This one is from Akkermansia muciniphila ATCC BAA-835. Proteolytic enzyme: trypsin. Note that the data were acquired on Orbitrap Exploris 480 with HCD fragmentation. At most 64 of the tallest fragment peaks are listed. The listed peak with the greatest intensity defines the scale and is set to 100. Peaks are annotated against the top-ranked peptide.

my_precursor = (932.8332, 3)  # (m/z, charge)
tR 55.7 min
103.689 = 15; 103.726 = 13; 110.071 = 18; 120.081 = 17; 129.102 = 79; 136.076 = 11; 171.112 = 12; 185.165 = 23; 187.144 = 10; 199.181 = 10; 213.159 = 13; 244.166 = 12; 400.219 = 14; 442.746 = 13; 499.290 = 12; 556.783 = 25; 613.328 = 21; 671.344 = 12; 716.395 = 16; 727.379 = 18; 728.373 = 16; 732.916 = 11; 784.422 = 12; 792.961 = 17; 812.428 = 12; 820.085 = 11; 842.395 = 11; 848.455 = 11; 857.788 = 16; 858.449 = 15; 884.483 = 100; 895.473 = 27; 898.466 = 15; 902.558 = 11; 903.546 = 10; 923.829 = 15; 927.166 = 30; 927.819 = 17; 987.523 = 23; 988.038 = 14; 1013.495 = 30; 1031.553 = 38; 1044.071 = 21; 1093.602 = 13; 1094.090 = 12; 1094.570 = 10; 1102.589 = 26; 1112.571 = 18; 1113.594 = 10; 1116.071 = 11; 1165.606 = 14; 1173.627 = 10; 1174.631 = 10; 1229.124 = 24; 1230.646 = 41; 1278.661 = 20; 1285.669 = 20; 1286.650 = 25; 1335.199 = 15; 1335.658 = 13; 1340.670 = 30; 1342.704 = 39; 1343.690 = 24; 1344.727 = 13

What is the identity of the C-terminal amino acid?
Lysine, i.e. K.

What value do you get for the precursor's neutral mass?
By the relation M = (m/z − 1.00728) × 3, M is 2795.478 Da.

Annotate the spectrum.
- 244.166: y2 +PK
- 716.395: y8
- 884.483: y10 +PA
- 442.746: y10²⁺
- 1031.553: y11 +F
- 1102.589: y12 +A
- 1173.627: y13 +A
- 1230.646: y14 +G
- 400.219: b4
- 499.290: b5 +V
- 613.328: b6 +N
- 898.466: b9 +DGL
- 1013.495: b10 +D
- 1340.670: b13 +VLD
- 129.102: y1-H2O
- 120.081: Imm-F
- 1174.631: y13 isotope

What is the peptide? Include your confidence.
VTAQVNDGLDVLDILGAAFPAGTVSGAPK
Certainty: confident

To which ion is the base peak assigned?
Assignment for m/z 884.483: y10, i.e. the last 10 residues (PAGTVSGAPK), charge 1+.